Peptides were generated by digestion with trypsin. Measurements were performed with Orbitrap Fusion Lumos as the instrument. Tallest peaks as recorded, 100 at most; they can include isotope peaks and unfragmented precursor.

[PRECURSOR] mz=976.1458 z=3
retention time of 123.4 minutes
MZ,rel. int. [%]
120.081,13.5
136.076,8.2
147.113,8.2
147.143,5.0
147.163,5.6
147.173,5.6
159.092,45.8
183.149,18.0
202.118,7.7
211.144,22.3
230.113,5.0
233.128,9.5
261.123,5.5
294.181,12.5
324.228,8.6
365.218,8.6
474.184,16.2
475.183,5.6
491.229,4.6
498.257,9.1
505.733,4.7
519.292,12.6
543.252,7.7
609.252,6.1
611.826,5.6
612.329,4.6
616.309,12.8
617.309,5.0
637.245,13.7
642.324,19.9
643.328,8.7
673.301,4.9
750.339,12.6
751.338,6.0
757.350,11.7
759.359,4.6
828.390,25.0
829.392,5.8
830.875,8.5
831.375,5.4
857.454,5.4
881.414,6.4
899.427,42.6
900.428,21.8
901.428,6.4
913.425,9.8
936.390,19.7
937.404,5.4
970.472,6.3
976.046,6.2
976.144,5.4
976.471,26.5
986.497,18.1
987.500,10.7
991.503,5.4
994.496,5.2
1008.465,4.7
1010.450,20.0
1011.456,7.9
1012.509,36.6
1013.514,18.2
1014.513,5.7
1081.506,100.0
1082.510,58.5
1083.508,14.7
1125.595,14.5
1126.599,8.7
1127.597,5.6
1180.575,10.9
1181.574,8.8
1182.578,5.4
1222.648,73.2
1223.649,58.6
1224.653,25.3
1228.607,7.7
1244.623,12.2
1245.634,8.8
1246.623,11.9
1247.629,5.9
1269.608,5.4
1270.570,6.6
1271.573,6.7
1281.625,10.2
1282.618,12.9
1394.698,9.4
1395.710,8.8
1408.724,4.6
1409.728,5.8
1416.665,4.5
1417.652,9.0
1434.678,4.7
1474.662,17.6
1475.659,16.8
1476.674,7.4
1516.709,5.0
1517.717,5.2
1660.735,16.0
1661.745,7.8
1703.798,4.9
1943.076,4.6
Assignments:
mz,ion
913.425,y7
1081.506,y9
1180.575,y10
1281.625,y11
1394.698,y12
230.113,b2
474.184,b4
637.245,b5
750.339,b6
936.390,b8
202.118,a2
609.252,a5
970.472,precursor-NH3 3+
976.144,precursor 3+
498.257,internal PVTEA
120.081,imm. F
136.076,imm. Y
475.183,b4 13C
751.338,b6 13C
1082.510,y9 13C
1083.508,y9 13C2
1181.574,y10 13C
1182.578,y10 13C2
1282.618,y11 13C
1395.710,y12 13C
Top candidate: [+57.0215]-TAEDYLGEPVTEAVITVPAYFNDAQR
Match confidence: 40%
Competing matches: none